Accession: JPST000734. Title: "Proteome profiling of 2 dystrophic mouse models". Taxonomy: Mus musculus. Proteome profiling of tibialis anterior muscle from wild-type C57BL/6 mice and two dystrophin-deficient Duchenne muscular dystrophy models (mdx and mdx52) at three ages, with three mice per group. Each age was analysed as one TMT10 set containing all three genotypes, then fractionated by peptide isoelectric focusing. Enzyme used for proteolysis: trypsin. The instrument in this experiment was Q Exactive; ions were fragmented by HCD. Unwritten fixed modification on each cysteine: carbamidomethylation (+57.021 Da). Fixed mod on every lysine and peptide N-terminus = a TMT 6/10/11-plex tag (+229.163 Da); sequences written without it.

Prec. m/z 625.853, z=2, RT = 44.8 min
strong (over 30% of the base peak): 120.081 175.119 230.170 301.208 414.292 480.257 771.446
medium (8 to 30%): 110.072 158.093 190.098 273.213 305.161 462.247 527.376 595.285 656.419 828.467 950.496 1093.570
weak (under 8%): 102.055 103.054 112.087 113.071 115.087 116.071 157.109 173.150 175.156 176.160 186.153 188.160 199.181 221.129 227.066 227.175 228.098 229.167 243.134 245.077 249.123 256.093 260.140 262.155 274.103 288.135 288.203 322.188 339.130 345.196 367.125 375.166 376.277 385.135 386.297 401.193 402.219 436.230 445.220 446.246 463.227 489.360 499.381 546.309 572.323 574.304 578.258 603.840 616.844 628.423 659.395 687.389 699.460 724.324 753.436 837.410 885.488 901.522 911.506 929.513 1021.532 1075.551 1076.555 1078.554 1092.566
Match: ALLEDGTFR
Assignment confidence: very high
Modifications: only the fixed ones | Molecular formula: C53[13C]4H92N13[15N]O17 | Matched intensity: 77% | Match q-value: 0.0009 | Taxon: Mus musculus | Residues whose order the peaks leave open: none
Annotated peaks:
  102.055 imm E
  112.087 imm R-NH3
  120.081 imm F
  157.109 y1-H2O
  158.093 y1-NH3
  175.119 y1
  199.181 internal-LL-CO
  221.129 internal-TF-CO
  227.066 internal-ED-H2O
  227.175 internal-LL
  230.170 intact tag
  243.134 internal-LE
  245.077 internal-ED
  249.123 internal-TF
  256.093 internal-DGT-H2O
  273.213 a1
  274.103 internal-DGT
  301.208 b1
  305.161 y2-NH3
  322.188 y2
  386.297 a2
  414.292 b2
  462.247 y4-H2O
  463.227 y4-NH3
  480.257 y4
  499.381 a3
  527.376 b3
  578.258 y5-NH3
  595.285 y5
  616.844 prec-H2O^2
  628.423 a4
  656.419 b4
  724.324 y6
  753.436 b5-H2O
  771.446 b5
  828.467 b6
  837.410 y7
  901.522 a7
  911.506 b7-H2O
  929.513 b7
  950.496 y8